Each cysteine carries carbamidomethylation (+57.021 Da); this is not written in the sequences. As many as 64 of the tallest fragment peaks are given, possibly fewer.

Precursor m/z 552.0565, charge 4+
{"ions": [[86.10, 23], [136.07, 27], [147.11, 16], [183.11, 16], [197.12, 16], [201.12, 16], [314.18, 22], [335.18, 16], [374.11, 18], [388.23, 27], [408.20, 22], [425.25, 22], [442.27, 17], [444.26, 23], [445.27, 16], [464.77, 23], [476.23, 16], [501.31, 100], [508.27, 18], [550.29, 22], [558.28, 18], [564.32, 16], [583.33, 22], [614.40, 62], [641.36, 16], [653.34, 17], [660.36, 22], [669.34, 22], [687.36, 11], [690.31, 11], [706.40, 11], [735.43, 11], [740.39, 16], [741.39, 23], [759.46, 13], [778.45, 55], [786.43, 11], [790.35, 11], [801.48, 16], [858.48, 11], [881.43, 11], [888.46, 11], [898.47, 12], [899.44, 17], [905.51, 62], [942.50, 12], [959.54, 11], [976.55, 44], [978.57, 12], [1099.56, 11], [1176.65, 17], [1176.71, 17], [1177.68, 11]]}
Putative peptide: QVTITGSAASISLAQYLINVR
Confidence: highly likely
Molecular formula: C97H165N27O31
Theoretical neutral mass: 2204.2165 Da
Explained intensity: 45%
Backbone bonds with an ion: 8 of 20
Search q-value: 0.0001
From protein: Poly(rC)-binding protein 2 (PCBP2, Q15366)
Taxon: Homo sapiens
Precursor neutral mass: 2204.197 Da
Residues whose order the peaks leave open: Q1-I4, T5-S7, A8-I11, S12-L13, Q15-Y16, N19-R21
Ions assigned:
- 501.31: y4
- 905.51: y7
- 614.40: y5
- 976.55: y8
- 388.23: y3
- 136.07: immonium Y
- 86.10: immonium L/I
- 741.39: b8-NH3
- 669.34: b7-H2O
- 442.27: b4
- 899.44: b10-NH3
- 1176.65: y10
- 740.39: b8-H2O
- 898.47: b10-H2O
- 687.36: b7
- 959.54: y8-NH3
- 1099.56: b12-NH3

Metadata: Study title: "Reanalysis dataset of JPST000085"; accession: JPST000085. The sample was obtained from Homo sapiens. Recorded for this sample: strain: 585A1 induced pluripotent stem cell line; material: cells. Digest: trypsin. Spectra were acquired on TripleTOF 5600.